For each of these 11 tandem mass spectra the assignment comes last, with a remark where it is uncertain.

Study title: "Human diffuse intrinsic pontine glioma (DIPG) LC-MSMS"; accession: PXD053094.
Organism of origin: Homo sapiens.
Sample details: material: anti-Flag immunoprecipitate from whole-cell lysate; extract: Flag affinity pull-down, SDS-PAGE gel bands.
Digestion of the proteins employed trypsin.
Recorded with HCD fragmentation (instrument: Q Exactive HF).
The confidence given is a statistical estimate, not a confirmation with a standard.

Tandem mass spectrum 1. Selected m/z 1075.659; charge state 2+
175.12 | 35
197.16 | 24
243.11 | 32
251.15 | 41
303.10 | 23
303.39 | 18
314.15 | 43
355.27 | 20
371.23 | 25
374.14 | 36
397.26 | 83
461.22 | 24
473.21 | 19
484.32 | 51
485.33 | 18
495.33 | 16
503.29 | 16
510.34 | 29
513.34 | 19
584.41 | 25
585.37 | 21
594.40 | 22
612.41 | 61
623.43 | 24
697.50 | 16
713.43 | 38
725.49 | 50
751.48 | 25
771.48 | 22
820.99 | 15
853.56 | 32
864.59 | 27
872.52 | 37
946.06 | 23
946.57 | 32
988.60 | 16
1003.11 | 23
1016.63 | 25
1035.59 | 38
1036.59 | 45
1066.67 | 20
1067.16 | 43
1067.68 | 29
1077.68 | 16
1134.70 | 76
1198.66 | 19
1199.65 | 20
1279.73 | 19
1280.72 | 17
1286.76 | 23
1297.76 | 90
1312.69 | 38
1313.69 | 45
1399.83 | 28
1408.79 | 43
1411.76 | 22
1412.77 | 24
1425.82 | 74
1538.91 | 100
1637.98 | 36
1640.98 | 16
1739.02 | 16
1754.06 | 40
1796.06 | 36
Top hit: KLLGTVIQYGNVIQLLHLK (confident, 99%)
Modifications: none; Chemical formula: C101H172N26O25; Share of listed intensity explained: 60%; Bonds covered: 14 of 18; Neutral mass: 2149.303 Da; Residues whose order the peaks leave open: K1-L3, N11-V12, L18-K19
Labelled peaks: internal-LH 251.15; b3 355.27; internal-LGTV 371.23; y3 397.26; b5-H2O 495.33; y4 510.34; b5 513.34; a6 584.41; b6-H2O 594.40; b6 612.41; y5 623.43; a7 697.50; b7 725.49; y6 751.48; b15^2+ 820.99; b8 853.56; b17^2+ 946.06; y18-NH3^2+ 1003.11; b9 1016.63; prec-H2O^2+ 1066.67; prec-NH3^2+ 1067.16; y9 1077.68; y10 1134.70; y11-NH3 1280.72; b12 1286.76; y11 1297.76; b13 1399.83; y12-NH3 1408.79; y12 1425.82; y13 1538.91; y14 1637.98; b15 1640.98; y15 1739.02; b16 1754.06; y16 1796.06

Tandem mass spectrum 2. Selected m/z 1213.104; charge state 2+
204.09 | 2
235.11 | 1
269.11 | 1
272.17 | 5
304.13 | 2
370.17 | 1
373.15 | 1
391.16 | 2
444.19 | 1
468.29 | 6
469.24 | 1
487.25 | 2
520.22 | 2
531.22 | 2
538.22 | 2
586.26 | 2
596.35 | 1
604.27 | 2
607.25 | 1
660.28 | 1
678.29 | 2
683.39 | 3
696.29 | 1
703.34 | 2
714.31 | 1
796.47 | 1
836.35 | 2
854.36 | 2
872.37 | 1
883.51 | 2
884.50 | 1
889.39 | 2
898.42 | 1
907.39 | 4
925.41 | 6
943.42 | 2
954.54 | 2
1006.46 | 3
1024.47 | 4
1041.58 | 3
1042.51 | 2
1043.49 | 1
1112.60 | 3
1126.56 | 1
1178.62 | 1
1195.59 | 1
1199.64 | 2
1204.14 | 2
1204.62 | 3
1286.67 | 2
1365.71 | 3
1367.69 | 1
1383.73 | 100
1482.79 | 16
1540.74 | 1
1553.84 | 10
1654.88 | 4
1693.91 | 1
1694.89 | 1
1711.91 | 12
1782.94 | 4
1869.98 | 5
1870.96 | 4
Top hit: SSFSFSAGTAVPSSASASLSQPVPR (confident, 99%)
Modifications: none; Chemical formula: C105H165N29O37; Share of listed intensity explained: 79%; Bonds covered: 18 of 24; Neutral mass: 2424.193 Da; Residues whose order the peaks leave open: S1-F5, P22-V23, P24-R25
Labelled peaks: internal-SF 235.11; y2 272.17; b3-H2O 304.13; b4-H2O 391.16; y4 468.29; y5 596.35; y6 683.39; b7-H2O 696.29; b7 714.31; y7 796.47; b9-H2O 854.36; b9 872.37; y8 883.51; b10-H2O 925.41; b10 943.42; y9 954.54; b11-H2O 1024.47; y10 1041.58; y11 1112.60; y12 1199.64; y13 1286.67; y14-H2O 1365.71; y14 1383.73; y15 1482.79; y16 1553.84; y17 1654.88; y18-H2O 1693.91; y18-NH3 1694.89; y18 1711.91; y19 1782.94; y20 1869.98

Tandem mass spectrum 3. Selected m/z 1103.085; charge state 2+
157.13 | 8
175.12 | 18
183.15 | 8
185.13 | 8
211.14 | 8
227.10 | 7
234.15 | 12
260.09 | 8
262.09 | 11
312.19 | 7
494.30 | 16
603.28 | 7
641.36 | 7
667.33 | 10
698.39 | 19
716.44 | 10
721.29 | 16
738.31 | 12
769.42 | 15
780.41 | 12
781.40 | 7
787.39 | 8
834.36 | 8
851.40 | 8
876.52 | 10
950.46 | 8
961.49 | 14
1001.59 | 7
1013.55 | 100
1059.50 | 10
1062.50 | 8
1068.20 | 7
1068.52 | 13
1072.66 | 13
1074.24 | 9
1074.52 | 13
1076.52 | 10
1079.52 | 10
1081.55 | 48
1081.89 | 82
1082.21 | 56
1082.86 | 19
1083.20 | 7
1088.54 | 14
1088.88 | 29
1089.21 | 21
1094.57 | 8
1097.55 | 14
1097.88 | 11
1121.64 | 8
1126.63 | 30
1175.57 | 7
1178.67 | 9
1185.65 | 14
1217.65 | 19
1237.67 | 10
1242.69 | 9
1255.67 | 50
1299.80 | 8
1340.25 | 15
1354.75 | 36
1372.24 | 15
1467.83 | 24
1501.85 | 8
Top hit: ALYENM(+15.99)LVELPFAGFFLSK (probable, 90%)
Modifications: oxidation on M6; Chemical formula: C106H157N21O28S; Share of listed intensity explained: 41%; Bonds covered: 11 of 18; Neutral mass: 2204.155 Da; Residues whose order the peaks leave open: A1-L2, Y3-M6, P11-F12, F16-L17, S18-K19
Labelled peaks: a2 157.13; b2 185.13; y2 234.15; y4 494.30; y5 641.36; internal-PFAGFF 667.33; y6 698.39; b6-NH3 721.29; b6 738.31; y7 769.42; b7-CH4SO 787.39; b7-NH3 834.36; b7 851.40; b8 950.46; y9 1013.55; b9 1079.52; prec-NH3^2+ 1094.57; y10 1126.63; b10-NH3 1175.57; y11-H2O 1237.67; y11 1255.67; y12 1354.75; y13 1467.83

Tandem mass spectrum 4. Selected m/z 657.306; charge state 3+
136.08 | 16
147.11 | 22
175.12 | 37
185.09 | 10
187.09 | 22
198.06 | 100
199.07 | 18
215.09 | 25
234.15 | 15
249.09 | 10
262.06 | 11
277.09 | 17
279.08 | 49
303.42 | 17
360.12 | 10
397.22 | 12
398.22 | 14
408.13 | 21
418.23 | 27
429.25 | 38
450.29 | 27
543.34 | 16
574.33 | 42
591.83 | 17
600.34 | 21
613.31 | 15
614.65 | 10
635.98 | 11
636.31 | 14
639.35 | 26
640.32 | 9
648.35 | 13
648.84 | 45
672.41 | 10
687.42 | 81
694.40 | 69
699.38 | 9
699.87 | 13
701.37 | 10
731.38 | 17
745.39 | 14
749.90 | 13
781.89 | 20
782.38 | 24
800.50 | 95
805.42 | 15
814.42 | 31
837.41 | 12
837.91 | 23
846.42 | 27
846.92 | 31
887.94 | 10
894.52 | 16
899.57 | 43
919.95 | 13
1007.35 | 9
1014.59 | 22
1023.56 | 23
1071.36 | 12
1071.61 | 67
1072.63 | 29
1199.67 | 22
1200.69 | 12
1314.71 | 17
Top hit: MM(+15.99)ETM(+15.99)DQGDVIIRPSSK (likely, 70%) / M(+15.99)METM(+15.99)DQGDVIIRPSSK (unlikely, 25%)
The doubt is over which residue is modified.
Neutral mass: 1968.896 Da
Labelled peaks for the leading candidate: y1 147.11; internal-PS 185.09; b2-CH4SO 215.09; y2 234.15; internal-TM(+15.99) 249.09; internal-M(+15.99)E 277.09; b2 279.08; b3 408.13; y4 418.23; y8^2+ 450.29; y5 574.33; y11-NH3^2+ 591.83; y11^2+ 600.34; y12-H2O^2+ 648.84; y6 687.42; y13-CH4SO^2+ 699.38; y13-CH4SO^2+ isotope 699.87; y13^2+ 731.38; y14-CH4SO^2+ 749.90; y14^2+ 781.89; y7 800.50; y15-CH4SO^2+ 814.42; y15-H2O^2+ 837.41; y15-NH3^2+ 837.91; y15^2+ 846.42; y15^2+ isotope 846.92; y16-CH4SO^2+ 887.94; y8 899.57; y16^2+ 919.95; y9 1014.59; b9 1071.36; y10 1071.61; y11 1199.67; y12 1314.71

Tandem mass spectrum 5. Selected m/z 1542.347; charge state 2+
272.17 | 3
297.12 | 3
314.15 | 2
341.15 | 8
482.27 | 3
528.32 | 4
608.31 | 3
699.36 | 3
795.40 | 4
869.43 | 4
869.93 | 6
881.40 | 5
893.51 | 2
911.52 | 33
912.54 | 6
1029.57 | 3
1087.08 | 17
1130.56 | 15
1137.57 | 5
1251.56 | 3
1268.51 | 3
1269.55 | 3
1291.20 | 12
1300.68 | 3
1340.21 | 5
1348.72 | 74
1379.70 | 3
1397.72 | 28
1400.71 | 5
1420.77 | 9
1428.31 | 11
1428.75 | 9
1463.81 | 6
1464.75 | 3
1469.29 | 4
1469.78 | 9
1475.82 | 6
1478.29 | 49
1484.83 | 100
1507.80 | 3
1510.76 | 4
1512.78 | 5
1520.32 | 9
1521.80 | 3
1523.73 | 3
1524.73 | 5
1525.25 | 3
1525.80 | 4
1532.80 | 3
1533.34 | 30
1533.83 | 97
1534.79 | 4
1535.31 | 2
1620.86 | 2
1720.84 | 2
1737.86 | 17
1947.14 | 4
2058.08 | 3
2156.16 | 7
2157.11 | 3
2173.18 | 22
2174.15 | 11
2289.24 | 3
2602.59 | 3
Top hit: DLPRPSEVNETILRPLNVEPPLTDLQK (probable, 90%)
Modifications: none; Chemical formula: C136H227N37O44; Share of listed intensity explained: 63%; Bonds covered: 11 of 26; Neutral mass: 3082.679 Da; Residues whose order the peaks leave open: P3-R4, P5-E7, V8-E10, T11-L13, P15-E19, P20-T23, L25-Q26
Labelled peaks: b4 482.27; b7 795.40; y8-H2O 893.51; y8 911.52; y18-H2O^2+ 1029.57; b19^2+ 1087.08; b10 1137.57; b23^2+ 1291.20; b24-NH3^2+ 1340.21; b24^2+ 1348.72; y25^2+ 1428.31; y13 1463.81; b13 1464.75; b26^2+ 1469.29; b26^2+ isotope 1469.78; y26-H2O^2+ 1475.82; y26^2+ 1484.83; prec-H2O^2+ 1533.34; prec-NH3^2+ 1533.83; b14 1620.86; y17 1947.14; b19-NH3 2156.16; b19 2173.18; y20 2289.24

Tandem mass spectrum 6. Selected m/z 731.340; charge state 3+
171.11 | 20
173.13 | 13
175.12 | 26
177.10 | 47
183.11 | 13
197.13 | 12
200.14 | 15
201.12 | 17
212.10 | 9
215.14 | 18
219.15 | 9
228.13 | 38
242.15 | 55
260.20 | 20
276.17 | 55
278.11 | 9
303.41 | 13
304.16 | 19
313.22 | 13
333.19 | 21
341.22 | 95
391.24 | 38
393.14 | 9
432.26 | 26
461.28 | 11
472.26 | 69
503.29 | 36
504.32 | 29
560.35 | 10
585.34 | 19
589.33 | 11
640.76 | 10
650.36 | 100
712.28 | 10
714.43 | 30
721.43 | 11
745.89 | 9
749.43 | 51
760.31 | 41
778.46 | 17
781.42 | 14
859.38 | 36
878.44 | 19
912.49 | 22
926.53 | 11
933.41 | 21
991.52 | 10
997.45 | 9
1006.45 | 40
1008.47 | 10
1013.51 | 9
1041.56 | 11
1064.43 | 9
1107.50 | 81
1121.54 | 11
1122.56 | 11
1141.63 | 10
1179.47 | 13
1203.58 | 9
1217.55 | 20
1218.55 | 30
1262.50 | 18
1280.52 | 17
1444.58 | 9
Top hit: VTMNDEDMDTYVFAVGTRK (probable, 90%)
Modifications: none; Chemical formula: C93H146N24O33S2; Share of listed intensity explained: 7%; Bonds covered: 5 of 18; Neutral mass: 2190.998 Da; Residues whose order the peaks leave open: V1-T2, M3-D9, T10-V12, F13-A14, G16-K19
Labelled peaks: a2 173.13; b2-H2O 183.11; b2 201.12; a3 304.16; y4 461.28; y5 560.35; y7 778.46; y10 1141.63

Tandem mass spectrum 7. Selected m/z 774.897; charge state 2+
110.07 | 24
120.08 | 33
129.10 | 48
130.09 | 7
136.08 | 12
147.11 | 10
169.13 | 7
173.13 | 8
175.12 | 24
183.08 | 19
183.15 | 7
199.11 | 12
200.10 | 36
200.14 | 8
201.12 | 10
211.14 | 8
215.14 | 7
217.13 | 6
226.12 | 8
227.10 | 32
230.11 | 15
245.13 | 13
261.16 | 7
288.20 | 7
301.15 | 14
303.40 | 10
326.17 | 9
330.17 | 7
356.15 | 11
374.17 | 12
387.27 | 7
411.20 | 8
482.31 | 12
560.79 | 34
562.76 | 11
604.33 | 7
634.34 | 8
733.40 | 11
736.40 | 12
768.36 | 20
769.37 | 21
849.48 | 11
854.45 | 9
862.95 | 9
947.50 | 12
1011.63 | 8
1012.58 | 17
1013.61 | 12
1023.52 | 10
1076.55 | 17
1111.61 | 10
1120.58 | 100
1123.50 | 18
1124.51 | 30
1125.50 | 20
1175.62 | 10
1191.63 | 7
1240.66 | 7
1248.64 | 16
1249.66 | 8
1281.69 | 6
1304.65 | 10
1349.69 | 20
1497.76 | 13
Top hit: AQTGAPC(+71.04)LSFDIVR (confident, 99%)
Modifications: propionamide on C7; Chemical formula: C67H109N19O21S; Share of listed intensity explained: 39%; Bonds covered: 9 of 13; Neutral mass: 1547.779 Da; Residues whose order the peaks leave open: A1-Q2, S9-D11, I12-V13
Labelled peaks: Imm-F 120.08; y1 175.12; b2-NH3 183.08; b2 200.10; internal-GAP 226.12; internal-TGA 230.11; b3 301.15; y3 387.27; b5-H2O 411.20; y9^2+ 560.79; y6 736.40; y7 849.48; y8 1023.52; y9 1120.58; y10 1191.63; y11 1248.64; y12 1349.69

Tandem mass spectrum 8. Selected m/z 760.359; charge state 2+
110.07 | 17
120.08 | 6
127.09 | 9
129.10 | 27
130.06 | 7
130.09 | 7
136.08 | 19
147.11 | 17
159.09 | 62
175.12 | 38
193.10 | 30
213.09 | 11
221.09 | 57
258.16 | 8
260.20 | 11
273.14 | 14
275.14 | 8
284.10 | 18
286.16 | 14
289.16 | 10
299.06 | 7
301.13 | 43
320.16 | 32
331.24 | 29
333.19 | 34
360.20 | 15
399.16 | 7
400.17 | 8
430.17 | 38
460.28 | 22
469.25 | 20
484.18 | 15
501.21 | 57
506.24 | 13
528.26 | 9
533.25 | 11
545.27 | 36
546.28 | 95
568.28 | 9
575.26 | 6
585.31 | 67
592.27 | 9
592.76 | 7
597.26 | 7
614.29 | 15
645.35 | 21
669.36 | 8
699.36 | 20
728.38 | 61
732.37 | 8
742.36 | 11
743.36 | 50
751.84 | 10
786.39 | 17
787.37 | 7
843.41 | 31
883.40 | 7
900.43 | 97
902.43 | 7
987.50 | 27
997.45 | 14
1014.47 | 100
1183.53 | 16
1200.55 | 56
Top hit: GYVWNGGSNPQANR (confident, 99%)
Modifications: none; Chemical formula: C65H94N22O21; Share of listed intensity explained: 52%; Bonds covered: 11 of 13; Neutral mass: 1518.703 Da; Residues whose order the peaks leave open: G1-Y2, P10-Q11
Labelled peaks: Imm-Y 136.08; Imm-W 159.09; y1 175.12; a2 193.10; b2 221.09; internal-VW-CO 258.16; internal-WN-CO 273.14; internal-VW 286.16; y2 289.16; internal-WN 301.13; b3 320.16; y3 360.20; b4 506.24; y5-NH3 568.28; y5 585.31; y11-NH3^2+ 592.27; y6 699.36; prec-NH3^2+ 751.84; y7 786.39; y8 843.41; y9-NH3 883.40; y9 900.43; y10-NH3 997.45; y10 1014.47; y11-NH3 1183.53; y11 1200.55

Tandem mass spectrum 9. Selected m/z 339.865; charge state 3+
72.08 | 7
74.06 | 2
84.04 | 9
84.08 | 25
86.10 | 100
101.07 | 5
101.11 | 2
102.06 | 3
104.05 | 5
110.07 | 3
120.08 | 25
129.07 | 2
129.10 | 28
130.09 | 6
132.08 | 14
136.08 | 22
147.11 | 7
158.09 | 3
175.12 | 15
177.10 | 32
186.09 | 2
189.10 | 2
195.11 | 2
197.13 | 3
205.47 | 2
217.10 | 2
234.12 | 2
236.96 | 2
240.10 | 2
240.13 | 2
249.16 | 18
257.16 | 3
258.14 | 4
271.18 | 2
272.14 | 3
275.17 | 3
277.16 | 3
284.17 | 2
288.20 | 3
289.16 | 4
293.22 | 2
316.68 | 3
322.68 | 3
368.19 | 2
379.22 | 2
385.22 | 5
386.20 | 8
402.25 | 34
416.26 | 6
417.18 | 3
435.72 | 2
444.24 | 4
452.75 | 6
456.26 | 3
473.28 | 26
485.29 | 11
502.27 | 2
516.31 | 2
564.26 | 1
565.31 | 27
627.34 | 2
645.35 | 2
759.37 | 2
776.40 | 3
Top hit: IKMELQQK (confident, 99%)
Modifications: none; Chemical formula: C44H80N12O13S; Share of listed intensity explained: 44%; Bonds covered: 6 of 7; Neutral mass: 1016.573 Da; Residues whose order the peaks leave open: L5-Q6
Labelled peaks: y1^2+ 74.06; Imm-E-H2O 84.04; Imm-K-NH3 84.08; Imm-L/I 86.10; Imm-Q 101.07; Imm-K 101.11; Imm-E 102.06; Imm-M 104.05; y1-H2O 129.10; y1-NH3 130.09; y1 147.11; y2-H2O 257.16; y2-NH3 258.14; y2 275.17; y3-H2O 385.22; y3-NH3 386.20; y7-NH3^2+ 444.24; y7^2+ 452.75; b4 502.27; y4 516.31; y5-H2O 627.34; y5 645.35; y6-NH3 759.37; y6 776.40

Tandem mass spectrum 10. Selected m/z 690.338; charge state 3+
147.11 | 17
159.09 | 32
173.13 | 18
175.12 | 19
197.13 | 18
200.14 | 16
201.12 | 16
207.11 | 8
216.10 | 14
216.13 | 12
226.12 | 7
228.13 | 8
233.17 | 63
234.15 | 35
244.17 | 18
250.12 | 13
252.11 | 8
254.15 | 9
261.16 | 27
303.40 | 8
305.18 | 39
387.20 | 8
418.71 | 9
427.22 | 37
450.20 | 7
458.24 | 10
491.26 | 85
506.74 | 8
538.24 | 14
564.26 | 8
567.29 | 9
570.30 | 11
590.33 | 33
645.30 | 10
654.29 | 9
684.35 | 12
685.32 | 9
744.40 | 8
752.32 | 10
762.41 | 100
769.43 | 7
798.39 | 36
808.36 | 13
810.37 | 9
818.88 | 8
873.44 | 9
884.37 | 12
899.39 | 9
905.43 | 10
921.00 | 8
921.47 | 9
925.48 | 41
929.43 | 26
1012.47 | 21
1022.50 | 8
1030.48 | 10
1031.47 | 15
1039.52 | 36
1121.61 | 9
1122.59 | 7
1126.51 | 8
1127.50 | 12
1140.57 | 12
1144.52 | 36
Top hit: LFTAHNNMTNYATVWASK (confident, 99%)
Modifications: none; Chemical formula: C93H137N25O27S; Share of listed intensity explained: 73%; Bonds covered: 14 of 17; Neutral mass: 2067.992 Da; Residues whose order the peaks leave open: L1-F2, T3-A4, A12-T13
Labelled peaks: y1 147.11; Imm-W 159.09; internal-TV-CO 173.13; internal-TV 201.12; internal-TN 216.10; y2-H2O 216.13; a2 233.17; y2 234.15; internal-HN 252.11; b2 261.16; y3 305.18; internal-TVW 387.20; internal-TNYA 450.20; internal-ATVW 458.24; y4 491.26; b9-H2O^2+ 506.74; b10-NH3^2+ 564.26; b5 570.30; y5 590.33; b11-H2O^2+ 645.30; b11^2+ 654.29; b6 684.35; y7-H2O 744.40; y7 762.41; b7 798.39; y14-NH3^2+ 810.37; y14^2+ 818.88; y8 925.48; b8 929.43; b9-H2O 1012.47; y9-NH3 1022.50; b9 1030.48; y9 1039.52; b10-H2O 1126.51; b10-NH3 1127.50; y10 1140.57; b10 1144.52

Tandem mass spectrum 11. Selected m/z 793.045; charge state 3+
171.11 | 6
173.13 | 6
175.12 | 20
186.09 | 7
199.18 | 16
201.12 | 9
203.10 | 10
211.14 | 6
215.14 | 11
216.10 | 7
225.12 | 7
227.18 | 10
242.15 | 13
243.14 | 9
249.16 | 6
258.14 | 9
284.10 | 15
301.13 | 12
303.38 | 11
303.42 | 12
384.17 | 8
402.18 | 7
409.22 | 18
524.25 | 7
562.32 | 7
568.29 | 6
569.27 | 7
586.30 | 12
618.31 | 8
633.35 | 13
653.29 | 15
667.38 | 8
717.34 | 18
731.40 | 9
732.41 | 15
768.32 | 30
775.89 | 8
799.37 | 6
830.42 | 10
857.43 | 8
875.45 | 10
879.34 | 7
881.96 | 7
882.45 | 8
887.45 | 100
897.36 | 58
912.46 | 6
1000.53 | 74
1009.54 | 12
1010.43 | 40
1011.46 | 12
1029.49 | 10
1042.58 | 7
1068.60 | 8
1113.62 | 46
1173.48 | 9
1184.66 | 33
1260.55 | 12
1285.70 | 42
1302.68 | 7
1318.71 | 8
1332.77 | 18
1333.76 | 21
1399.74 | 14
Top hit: IIEEFVSGLESYIEDEDSFR (confident, 99%)
Modifications: none; Chemical formula: C106H157N23O39; Share of listed intensity explained: 28%; Bonds covered: 12 of 19; Neutral mass: 2376.113 Da; Residues whose order the peaks leave open: E4-V6, S7-G8, L9-E10, S11-Y12, S18-F19
Labelled peaks: y1 175.12; a2 199.18; b2 227.18; internal-SGL 258.14; y3 409.22; y4 524.25; y5 653.29; b6 731.40; y6 768.32; b8-H2O 857.43; b8 875.45; y7-H2O 879.34; y7 897.36; y8 1010.43; y17^2+ 1011.46; y10 1260.55